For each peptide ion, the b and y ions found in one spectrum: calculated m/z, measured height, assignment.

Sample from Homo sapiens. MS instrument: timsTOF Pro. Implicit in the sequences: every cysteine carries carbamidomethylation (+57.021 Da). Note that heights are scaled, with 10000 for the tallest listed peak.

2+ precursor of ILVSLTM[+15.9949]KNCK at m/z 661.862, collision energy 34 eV
227.175 (10000) <b2>
326.244 (3589) <b3>
413.276 (7949) <b4>
774.443 (1965) <b7>
997.481 (5640) <y8>
1096.549 (5728) <y9>
1209.633 (4614) <y10>

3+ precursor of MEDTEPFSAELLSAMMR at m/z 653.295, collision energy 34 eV
477.165 (9346) <b4>
508.237 (5654) <y4>
595.269 (10000) <y5>
708.353 (9780) <y6>
821.437 (5762) <y7>
950.480 (8154) <y8>
1108.549 (6738) <y10>
1137.440 (8042) <b10>
1250.525 (8262) <b11>

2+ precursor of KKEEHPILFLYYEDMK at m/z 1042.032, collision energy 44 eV
515.282 (7427) <b4>
652.341 (5239) <b5>
749.394 (952) <b6>
862.478 (10000) <b7>
961.434 (4475) <y7>
975.562 (3237) <b8>
1122.631 (5049) <b9>

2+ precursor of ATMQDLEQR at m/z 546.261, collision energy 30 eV
303.178 (5713) <y2>
432.191 (3772) <b4>
432.220 (6284) <y3>
545.304 (5713) <y4>
547.218 (3486) <b5>
660.331 (10000) <y5>
788.390 (6113) <y6>
919.430 (4570) <y7>
1020.478 (4629) <y8>

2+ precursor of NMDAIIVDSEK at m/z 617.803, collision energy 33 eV
361.118 (6108) <b3>
363.187 (5908) <y3>
432.155 (9731) <b4>
478.214 (10000) <y4>
545.239 (4294) <b5>
577.283 (6108) <y5>
690.367 (3020) <y6>
803.451 (7515) <y7>
874.488 (3154) <y8>
989.515 (5908) <y9>

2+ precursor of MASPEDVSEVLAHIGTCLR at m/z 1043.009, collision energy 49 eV
516.212 (6460) <b5>
549.281 (3845) <y4>
606.303 (6460) <y5>
631.239 (6001) <b6>
719.387 (5229) <y6>
730.308 (7310) <b7>
817.340 (4614) <b8>
856.446 (4231) <y7>
927.483 (8384) <y8>
946.382 (10000) <b9>
1040.567 (5615) <y9>
1139.635 (8848) <y10>
1158.535 (5771) <b11>
1268.678 (3154) <y11>
1355.710 (6538) <y12>

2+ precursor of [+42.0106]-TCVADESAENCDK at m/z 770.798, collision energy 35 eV
304.096 (5312) <b2>
403.165 (5156) <b3>
422.170 (7422) <y3>
474.202 (8125) <b4>
536.213 (6328) <y4>
665.256 (9688) <y5>
718.271 (9844) <b6>
736.293 (6953) <y6>
805.303 (3984) <b7>
823.325 (5469) <y7>
952.368 (781) <y8>
1005.383 (4219) <b9>
1067.395 (10000) <y9>
1138.432 (6016) <y10>
1237.500 (1562) <y11>

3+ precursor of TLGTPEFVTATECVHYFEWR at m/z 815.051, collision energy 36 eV
215.139 (3826) <b2>
272.160 (1276) <b3>
361.198 (9028) <y2>
373.208 (5049) <b4>
469.219 (5664) <y6++>
490.241 (3521) <y3>
637.309 (5049) <y4>
663.290 (4746) <y9++>
746.372 (3469) <b7>
799.856 (5103) <y12++>
800.373 (9336) <y5>
845.440 (1837) <b8>
849.391 (4438) <y13++>
922.925 (6172) <y14++>
937.432 (3010) <y6>
977.456 (1837) <b17++>
987.446 (4438) <y15++>
1035.973 (6123) <y16++>
1036.500 (7549) <y7>
1086.496 (3062) <y17++>
1115.007 (10000) <y18++>
1118.573 (1531) <b11>
1196.531 (4438) <y8>
1325.573 (3521) <y9>
1426.621 (2449) <y10>
1497.658 (4387) <y11>

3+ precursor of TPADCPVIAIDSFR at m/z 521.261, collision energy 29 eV
385.172 (3213) <b4>
409.219 (3030) <y3>
524.246 (10000) <y4>
545.202 (5454) <b5>
637.330 (3455) <y5>
642.255 (4727) <b6>
708.367 (4182) <y6>
741.324 (5093) <b7>